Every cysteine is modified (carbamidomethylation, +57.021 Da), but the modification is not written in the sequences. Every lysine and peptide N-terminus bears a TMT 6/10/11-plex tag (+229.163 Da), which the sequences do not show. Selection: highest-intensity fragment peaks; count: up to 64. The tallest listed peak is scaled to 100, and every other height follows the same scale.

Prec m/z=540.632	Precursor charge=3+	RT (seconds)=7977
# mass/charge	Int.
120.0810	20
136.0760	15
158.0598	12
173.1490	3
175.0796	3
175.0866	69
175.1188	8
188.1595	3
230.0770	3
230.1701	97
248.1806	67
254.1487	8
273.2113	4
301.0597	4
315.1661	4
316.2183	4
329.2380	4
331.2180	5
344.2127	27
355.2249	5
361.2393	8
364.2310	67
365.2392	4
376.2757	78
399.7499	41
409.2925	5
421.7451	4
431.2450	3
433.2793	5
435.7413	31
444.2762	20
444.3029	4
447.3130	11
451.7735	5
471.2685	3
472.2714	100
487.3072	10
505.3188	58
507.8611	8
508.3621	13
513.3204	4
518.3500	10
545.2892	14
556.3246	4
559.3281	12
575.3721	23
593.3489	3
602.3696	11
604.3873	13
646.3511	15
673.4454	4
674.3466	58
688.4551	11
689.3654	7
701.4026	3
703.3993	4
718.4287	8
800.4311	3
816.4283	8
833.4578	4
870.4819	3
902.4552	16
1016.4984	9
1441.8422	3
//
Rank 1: NQW[Oxidation]IDNVEK
Estimated probability: 90%
Other contenders: none
Chemical formula: C66[13C]8H116N16[15N]2O22 | Matched intensity: 48% | Bonds covered: 8 of 8 | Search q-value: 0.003 | Source protein: Vinculin (VCL, P18206) | Protein positions: 700-708 | Species: Homo sapiens | Order not fixed by the main ion series: none
Labelled peaks: cleaved tag = 230.1701; a1 = 316.2183; b1 = 344.2127; y1 = 376.2757; a2 = 444.2762; b2 = 472.2714; y2-18 = 487.3072; y2 = 505.3188; y3 = 604.3873; a3 = 646.3511; b3 = 674.3466; y4-17 = 701.4026; y4 = 718.4287; y5-17 = 816.4283; y5 = 833.4578; b5 = 902.4552; b6 = 1016.4984

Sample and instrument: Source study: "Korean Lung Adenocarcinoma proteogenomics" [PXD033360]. Source organism: Homo sapiens. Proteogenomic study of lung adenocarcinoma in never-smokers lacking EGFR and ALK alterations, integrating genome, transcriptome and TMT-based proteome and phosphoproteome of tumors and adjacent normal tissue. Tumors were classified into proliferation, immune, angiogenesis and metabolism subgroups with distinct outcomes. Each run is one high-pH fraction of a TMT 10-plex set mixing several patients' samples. Experimental condition: material: lung tissue; clinical group: never-smoker lung adenocarcinoma without EGFR or ALK alteration; extract: tryptic peptides, high-pH reversed-phase fraction, global proteome; fraction: 9. Enzyme used for proteolysis: trypsin. How were the spectra acquired? On Q Exactive, using HCD.